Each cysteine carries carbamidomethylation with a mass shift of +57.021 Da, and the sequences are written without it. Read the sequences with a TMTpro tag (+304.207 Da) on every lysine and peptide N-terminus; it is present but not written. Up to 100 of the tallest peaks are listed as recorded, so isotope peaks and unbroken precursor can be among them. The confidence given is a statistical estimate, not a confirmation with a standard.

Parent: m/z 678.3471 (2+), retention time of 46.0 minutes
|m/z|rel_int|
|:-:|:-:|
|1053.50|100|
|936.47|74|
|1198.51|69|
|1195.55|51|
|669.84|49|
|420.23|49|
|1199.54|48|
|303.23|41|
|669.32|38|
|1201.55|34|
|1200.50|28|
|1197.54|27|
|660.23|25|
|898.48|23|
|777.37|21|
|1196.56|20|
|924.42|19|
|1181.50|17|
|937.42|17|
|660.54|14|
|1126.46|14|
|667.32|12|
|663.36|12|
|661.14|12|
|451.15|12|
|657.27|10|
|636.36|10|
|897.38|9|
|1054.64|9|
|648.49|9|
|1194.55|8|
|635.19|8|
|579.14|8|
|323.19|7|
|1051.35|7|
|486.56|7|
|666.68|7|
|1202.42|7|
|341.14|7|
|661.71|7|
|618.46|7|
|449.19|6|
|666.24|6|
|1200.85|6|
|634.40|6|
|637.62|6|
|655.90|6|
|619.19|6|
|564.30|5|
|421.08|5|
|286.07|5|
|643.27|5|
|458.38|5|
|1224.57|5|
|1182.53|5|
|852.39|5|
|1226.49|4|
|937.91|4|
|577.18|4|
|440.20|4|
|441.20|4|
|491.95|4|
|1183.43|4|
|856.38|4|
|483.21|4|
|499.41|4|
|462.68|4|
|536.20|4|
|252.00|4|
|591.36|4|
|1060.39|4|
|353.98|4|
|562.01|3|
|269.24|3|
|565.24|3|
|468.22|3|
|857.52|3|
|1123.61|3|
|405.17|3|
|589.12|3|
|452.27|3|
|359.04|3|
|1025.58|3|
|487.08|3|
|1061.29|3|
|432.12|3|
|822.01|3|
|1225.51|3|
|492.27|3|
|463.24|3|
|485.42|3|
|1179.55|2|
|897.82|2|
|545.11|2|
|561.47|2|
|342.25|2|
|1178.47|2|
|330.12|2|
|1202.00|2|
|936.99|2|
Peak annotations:
- 303.23: y(2)
- 432.12: y(3)
- 579.14: y(4)
- 936.47: y(8)
- 420.23: b(1)
- 564.30: b(3)
- 663.36: b(4)
- 777.37: b(5)
- 924.42: b(6)
- 1053.50: b(7)
- 1181.50: b(8)
- 449.19: a(2)
- 536.20: a(3)
- 669.32: precursor-H2O 2+
- 421.08: b(1) M+1
- 1054.64: b(7) M+1
- 1182.53: b(8) M+1
Proposed peptide: DGSVNFEQR [very high]
Modified residues: only the fixed ones
Share of listed intensity explained: 35%
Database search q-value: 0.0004
Measured neutral mass: 1354.680 Da

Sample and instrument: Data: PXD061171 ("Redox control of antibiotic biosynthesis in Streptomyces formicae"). Species of origin: Streptomyces formicae. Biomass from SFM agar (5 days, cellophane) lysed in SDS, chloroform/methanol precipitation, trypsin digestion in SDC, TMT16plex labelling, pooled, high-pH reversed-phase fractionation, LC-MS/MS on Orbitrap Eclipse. Sample details: material: whole-cell biomass; medium: SFM agar; time: 5 days growth. Proteolysis: trypsin. MS2 spectra: CID, acquired on Orbitrap Eclipse. Fragment m/z values are accurate only to about 0.5.